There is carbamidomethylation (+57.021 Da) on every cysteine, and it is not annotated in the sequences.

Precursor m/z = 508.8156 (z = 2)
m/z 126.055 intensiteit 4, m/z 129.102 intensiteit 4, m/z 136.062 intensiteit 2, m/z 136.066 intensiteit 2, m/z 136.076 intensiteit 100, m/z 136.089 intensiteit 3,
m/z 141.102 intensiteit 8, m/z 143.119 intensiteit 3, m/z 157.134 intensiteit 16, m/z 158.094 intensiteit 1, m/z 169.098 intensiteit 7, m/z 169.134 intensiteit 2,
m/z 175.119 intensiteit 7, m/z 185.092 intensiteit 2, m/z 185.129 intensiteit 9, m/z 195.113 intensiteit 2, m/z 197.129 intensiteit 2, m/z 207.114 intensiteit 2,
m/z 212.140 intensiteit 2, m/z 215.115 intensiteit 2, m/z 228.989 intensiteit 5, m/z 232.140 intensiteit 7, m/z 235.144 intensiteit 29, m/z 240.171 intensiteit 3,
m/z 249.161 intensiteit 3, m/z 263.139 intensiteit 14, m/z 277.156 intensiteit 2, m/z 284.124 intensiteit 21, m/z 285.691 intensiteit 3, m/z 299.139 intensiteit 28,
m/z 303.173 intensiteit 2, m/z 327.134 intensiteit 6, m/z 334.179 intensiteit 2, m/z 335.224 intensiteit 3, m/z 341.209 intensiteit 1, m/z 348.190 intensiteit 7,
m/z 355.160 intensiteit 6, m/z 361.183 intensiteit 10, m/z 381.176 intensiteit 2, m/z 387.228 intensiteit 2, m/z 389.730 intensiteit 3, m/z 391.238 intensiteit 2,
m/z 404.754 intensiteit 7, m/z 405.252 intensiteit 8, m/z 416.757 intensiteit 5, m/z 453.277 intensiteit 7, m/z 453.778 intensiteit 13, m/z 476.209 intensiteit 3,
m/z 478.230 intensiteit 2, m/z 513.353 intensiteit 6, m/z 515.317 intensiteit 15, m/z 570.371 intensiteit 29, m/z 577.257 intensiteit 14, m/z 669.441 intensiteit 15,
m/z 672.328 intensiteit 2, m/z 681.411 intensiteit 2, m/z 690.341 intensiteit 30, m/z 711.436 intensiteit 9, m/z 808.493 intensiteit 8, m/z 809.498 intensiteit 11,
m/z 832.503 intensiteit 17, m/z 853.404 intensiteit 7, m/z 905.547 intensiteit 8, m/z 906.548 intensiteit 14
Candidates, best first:
1. ALYVGPLKR [95%]
Formula: C48H81N13O11
Monoisotopic mass: 1015.6179 Da
Mass error: -1.2 ppm
Share of listed intensity explained: 38%
Backbone bonds with an ion: 5 of 8
Precursor neutral mass: 1015.617 Da
Stretches of unproven order: A1-L2, P6-K8
Annotated peaks:
| m/z | ion |
|---|---|
| 136.076 | Y immonium |
| 157.134 | a2+ |
| 158.094 | y1-NH3+ |
| 175.119 | y1+ |
| 185.129 | b2+ |
| 285.691 | y5++ |
| 335.224 | y6++ |
| 348.190 | b3+ |
| 416.757 | y7++ |
| 513.353 | y4+ |
| 570.371 | y5+ |
| 669.441 | y6+ |
| 832.503 | y7+ |

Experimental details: Experimental condition: organism: Metallosphaera javensis and Candidatus Micrarchaeota ARM-1; material: whole cells; treatment: co-culture with symbiont ARM-1. Peptides were produced with trypsin as the protease. For these measurements the instrument was Orbitrap Exploris 480 and fragmentation was done by HCD.